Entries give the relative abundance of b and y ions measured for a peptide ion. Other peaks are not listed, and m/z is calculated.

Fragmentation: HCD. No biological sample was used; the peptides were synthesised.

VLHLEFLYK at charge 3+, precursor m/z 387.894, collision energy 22
147.113 [90] [y1]
212.134 [20] [y3 2+]
285.668 [50] [y4 2+]
296.676 [70] [b5 2+]
310.176 [210] [y2]
350.219 [90] [b3]
370.211 [10] [b6 2+]
423.260 [130] [y3]
463.303 [30] [b4]
475.261 [310] [y7 2+]
531.803 [999] [y8 2+]
570.329 [130] [y4]
592.345 [100] [b5]
699.371 [40] [y5]
739.414 [70] [b6]
812.455 [130] [y6]
852.498 [10] [b7]

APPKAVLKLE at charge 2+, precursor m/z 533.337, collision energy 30
148.060 [60] [y1]
169.097 [529] [b2]
261.145 [260] [y2]
266.150 [30] [b3]
389.239 [100] [y3]
394.245 [40] [b4]
400.766 [20] [y7 2+]
403.268 [50] [b8 2+]
449.292 [280] [y8 2+]
459.810 [260] [b9 2+]
465.282 [50] [b5]
497.818 [999] [y9 2+]
502.324 [60] [y4]
564.350 [80] [b6]
601.392 [50] [y5]
672.429 [140] [y6]
677.434 [150] [b7]
800.524 [80] [y7]
805.529 [110] [b8]
897.577 [809] [y8]
918.614 [20] [b9]
994.630 [10] [y9]

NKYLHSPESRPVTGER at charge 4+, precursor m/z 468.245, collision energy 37
136.074 [230] [immonium Y]
175.119 [310] [y1]
181.095 [20] [y3 2+]
243.145 [60] [b2]
304.162 [10] [y2]
328.679 [80] [b5 2+]
329.680 [40] [y6 2+]
361.183 [50] [y3]
372.195 [20] [b6 2+]
376.532 [160] [y10 3+]
406.208 [50] [b3]
407.730 [30] [y7 2+]
451.246 [669] [y8 2+]
462.231 [130] [y4]
488.923 [30] [y13 3+]
515.767 [290] [y9 2+]
519.293 [80] [b4]
543.278 [30] [y14 3+]
561.299 [30] [y5]
564.294 [999] [y10 2+]
585.976 [20] [y15 3+]
607.810 [569] [y11 2+]
656.352 [30] [b5]
658.352 [360] [y6]
676.339 [210] [y12 2+]
732.881 [160] [y13 2+]
814.413 [40] [y14 2+]

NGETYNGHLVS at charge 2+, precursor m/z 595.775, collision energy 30
106.050 [260] [y1]
172.072 [769] [b2]
205.118 [130] [y2]
301.114 [999] [b3]
402.162 [120] [b4]
455.261 [90] [y4]
512.283 [190] [y5]
626.326 [360] [y6]
789.389 [420] [y7]
873.349 [130] [b8]
890.437 [879] [y8]
986.433 [90] [b9]
1019.479 [140] [y9]
1076.501 [150] [y10]

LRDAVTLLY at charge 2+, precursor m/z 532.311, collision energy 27
182.081 [360] [y1]
295.165 [270] [y2]
328.690 [20] [b6 2+]
385.232 [90] [b7 2+]
441.774 [30] [b8 2+]
555.325 [60] [b5]
656.373 [210] [b6]
769.457 [999] [b7]
882.541 [430] [b8]

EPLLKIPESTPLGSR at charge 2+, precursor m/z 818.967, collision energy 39
175.119 [180] [y1]
227.103 [120] [b2]
262.151 [10] [y2]
319.172 [30] [y3]
340.187 [110] [b3]
453.271 [60] [b4]
472.246 [20] [y9 2+]
529.309 [120] [y5]
581.366 [10] [b5]
630.357 [30] [y6]
694.450 [40] [b6]
717.389 [180] [y7]
846.432 [40] [y8]
943.484 [999] [y9]
1056.568 [250] [y10]
1184.663 [160] [y11]
1297.747 [60] [y12]
1410.832 [20] [y13]